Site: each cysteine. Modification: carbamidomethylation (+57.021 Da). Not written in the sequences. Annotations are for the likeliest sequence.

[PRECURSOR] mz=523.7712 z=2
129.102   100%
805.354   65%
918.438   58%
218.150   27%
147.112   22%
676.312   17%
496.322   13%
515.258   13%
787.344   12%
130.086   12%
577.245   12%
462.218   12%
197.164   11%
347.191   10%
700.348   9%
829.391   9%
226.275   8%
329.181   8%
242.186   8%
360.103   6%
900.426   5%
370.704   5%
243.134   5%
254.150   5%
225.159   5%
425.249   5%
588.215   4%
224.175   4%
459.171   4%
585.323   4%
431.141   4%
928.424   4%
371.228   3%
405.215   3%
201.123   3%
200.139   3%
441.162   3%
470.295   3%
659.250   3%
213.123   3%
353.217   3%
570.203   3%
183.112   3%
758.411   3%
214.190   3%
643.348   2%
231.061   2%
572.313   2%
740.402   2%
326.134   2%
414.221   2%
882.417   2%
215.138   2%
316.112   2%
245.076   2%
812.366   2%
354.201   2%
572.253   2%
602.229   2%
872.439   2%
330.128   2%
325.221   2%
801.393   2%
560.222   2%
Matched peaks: y1 +K = 147.112 | y2 +A = 218.150 | y3 +E = 347.191 | y4 +D = 462.218 | y5 +D = 577.245 | y6 +V = 676.312 | y7 +E = 805.354 | y8 +L = 918.438 | b2 +KL = 242.186 | b3 +E = 371.228 | b4 +V = 470.295 | b5 +D = 585.323 | b6 +D = 700.348 | b7 +E = 829.391 | b8 +A = 900.426 | y1-H2O = 129.102 | y1-NH3 = 130.086 | y2-H2O = 200.139 | y2-NH3 = 201.123 | y3-H2O = 329.181 | y5-NH3 = 560.222 | y7-H2O = 787.344 | b2-H2O = 224.175 | b2-NH3 = 225.159 | b3-H2O = 353.217 | b3-NH3 = 354.201 | b7-NH3 = 812.366 | b8-H2O = 882.417 | a2 = 214.190 | a7 = 801.393 | a8 = 872.439 | prec-NH3^2 = 515.258 | internal LE-CO = 215.138 | internal DD = 231.061 | internal LE = 243.134 | internal DE = 245.076 | internal DEA = 316.112 | internal VDD = 330.128 | internal DDE = 360.103 | internal DDEA = 431.141 | internal EVDD = 459.171
Best candidate: KLEVDDEAK
Posterior probability: 0.99
Modifications: none | Formula: C44H75N11O18 | Theoretical neutral mass: 1045.5292 Da | Cleavages seen: 8 of 8 | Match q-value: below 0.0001 | Protein's organism: Chlamydomonas reinhardtii | Measured neutral mass: 1045.528 Da

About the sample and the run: The study covers Synechocystis sp. PCC 6803 and Chlamydomonas reinhardtii. Conditions of this sample: extract: co-immunoprecipitation eluate, in-gel trypsin digest. Cleavage enzyme: trypsin. Fragmentation technique: HCD.